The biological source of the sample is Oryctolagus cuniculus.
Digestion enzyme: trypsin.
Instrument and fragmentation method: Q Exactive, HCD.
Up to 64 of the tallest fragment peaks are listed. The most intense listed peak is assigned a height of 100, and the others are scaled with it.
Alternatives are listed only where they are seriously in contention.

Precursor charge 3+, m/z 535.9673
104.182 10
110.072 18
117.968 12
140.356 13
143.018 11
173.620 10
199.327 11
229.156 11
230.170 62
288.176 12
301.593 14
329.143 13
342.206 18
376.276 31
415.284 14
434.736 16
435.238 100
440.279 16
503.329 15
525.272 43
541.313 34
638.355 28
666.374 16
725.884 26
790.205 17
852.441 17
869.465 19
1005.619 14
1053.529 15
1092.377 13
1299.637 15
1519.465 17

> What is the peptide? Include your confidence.
[+229.1629]-ARPEADVLC[+45.9877]K[+229.1629]
Chance of being right: 99%

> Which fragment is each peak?
b2++ at 229.156, tag ion at 230.170, b4++ at 342.206, y1 at 376.276, b6++ at 435.238, b2-NH3 at 440.279, y2 at 525.272, b8++ at 541.313, y3 at 638.355, b4-NH3 at 666.374, b6 at 869.465

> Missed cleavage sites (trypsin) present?
No missed sites.

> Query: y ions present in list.
y1, y2 and y3.

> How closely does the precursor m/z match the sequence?
Referenced to the computed m/z of 535.9667, the error is +1.0 ppm.